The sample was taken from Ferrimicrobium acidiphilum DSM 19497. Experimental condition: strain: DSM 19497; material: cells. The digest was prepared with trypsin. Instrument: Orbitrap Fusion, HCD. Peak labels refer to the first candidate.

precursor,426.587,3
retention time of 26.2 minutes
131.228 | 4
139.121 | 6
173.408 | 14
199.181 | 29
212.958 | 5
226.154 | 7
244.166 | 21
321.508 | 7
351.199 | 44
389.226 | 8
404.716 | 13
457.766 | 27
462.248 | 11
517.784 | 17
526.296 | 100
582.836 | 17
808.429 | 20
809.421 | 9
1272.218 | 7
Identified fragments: y2 at 244.166, y8²⁺ at 457.766, y9²⁺ at 526.296, y9³⁺ at 351.199, y10²⁺ at 582.836, y2-H2O at 226.154, y9-NH3²⁺ at 517.784, a2 at 199.181
Potential peptides:
1. LIHFRPVGNPK, probability 0.90
PTMs: none
Elemental formula: C60H96N18O13
Matched intensity: 71%
Cleavages seen: 4 of 10
Protein match: Hyaluronan synthase (hyaD2, A0A0D8FWF3)
Position in protein: 407-417
Observed mass: 1276.739 Da
Order not fixed by the main ion series: F4-N9, P10-K11